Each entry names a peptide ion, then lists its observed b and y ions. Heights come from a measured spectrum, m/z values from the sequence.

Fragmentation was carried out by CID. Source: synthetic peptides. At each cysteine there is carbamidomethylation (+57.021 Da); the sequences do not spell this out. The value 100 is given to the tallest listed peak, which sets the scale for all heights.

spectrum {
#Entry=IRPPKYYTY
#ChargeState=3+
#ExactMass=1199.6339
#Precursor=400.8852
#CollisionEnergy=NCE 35
| m/e | Rel. Int. (%) | Annotation |
| ----- | ----- | ----- |
| 135.600 | 8 | b2^2+ |
| 182.081 | 18 | y1 |
| 270.192 | 7 | b2 |
| 283.129 | 2 | y2 |
| 296.700 | 2 | b5^2+ |
| 378.232 | 1 | b6^2+ |
| 459.763 | 7 | b7^2+ |
| 466.232 | 2 | y7^2+ |
| 510.287 | 100 | b8^2+ |
| 544.282 | 2 | y8^2+ |
}

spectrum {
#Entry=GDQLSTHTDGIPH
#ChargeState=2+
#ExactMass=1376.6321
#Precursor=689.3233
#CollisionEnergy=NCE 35
| m/e | Rel. Int. (%) | Annotation |
| ----- | ----- | ----- |
| 253.130 | 33 | y2 |
| 301.114 | 3 | b3 |
| 414.198 | 2 | b4 |
| 423.235 | 7 | y4 |
| 482.728 | 2 | y9^2+ |
| 501.230 | 1 | b5 |
| 538.262 | 3 | y5 |
| 539.270 | 4 | y10^2+ |
| 602.278 | 1 | b6 |
| 603.299 | 24 | y11^2+ |
| 611.789 | 3 | b12^2+ |
| 639.310 | 6 | y6 |
| 660.813 | 1 | y12^2+ |
| 739.337 | 5 | b7 |
| 776.369 | 9 | y7 |
| 840.385 | 4 | b8 |
| 877.416 | 9 | y8 |
| 955.412 | 14 | b9 |
| 964.448 | 17 | y9 |
| 1012.433 | 4 | b10 |
| 1077.532 | 4 | y10 |
| 1125.517 | 100 | b11 |
| 1222.570 | 4 | b12 |
}

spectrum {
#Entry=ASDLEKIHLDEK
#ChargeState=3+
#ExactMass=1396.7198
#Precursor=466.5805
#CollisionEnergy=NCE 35
| m/e | Rel. Int. (%) | Annotation |
| ----- | ----- | ----- |
| 159.076 | 3 | b2 |
| 274.103 | 3 | b3 |
| 276.155 | 27 | y2 |
| 321.166 | 2 | y5^2+ |
| 377.708 | 1 | y6^2+ |
| 387.187 | 1 | b4 |
| 391.182 | 2 | y3 |
| 441.756 | 7 | y7^2+ |
| 447.738 | 9 | b8^2+ |
| 504.266 | 6 | y4 |
| 506.277 | 11 | y8^2+ |
| 516.230 | 2 | b5 |
| 561.793 | 86 | b10^2+ |
| 562.819 | 100 | y9^2+ |
| 620.333 | 44 | y10^2+ |
| 626.314 | 6 | b11^2+ |
| 641.325 | 3 | y5 |
| 663.849 | 14 | y11^2+ |
| 754.409 | 2 | y6 |
| 757.409 | 2 | b7 |
}